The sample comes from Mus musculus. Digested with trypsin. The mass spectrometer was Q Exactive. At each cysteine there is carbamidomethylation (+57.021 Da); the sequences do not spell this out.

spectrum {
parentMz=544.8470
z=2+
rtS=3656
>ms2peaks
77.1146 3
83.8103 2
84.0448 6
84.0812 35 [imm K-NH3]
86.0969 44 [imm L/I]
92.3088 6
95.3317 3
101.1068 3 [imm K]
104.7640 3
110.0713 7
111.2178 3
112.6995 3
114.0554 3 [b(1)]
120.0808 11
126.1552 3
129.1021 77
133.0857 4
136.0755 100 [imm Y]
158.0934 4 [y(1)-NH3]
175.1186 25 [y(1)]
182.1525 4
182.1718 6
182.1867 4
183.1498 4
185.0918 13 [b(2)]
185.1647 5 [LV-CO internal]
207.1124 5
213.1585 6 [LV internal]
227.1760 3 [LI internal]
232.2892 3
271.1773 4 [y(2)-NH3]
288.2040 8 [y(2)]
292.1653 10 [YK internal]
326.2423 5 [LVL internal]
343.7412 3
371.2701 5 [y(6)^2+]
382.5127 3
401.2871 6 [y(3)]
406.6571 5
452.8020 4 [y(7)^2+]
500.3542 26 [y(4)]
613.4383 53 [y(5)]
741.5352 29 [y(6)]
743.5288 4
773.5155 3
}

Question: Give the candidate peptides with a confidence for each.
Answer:
1) [Acetyl]-AAYKLVLIR | 0.99

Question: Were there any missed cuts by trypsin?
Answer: 1 found, after K4.

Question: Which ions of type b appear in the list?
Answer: b1 and b2.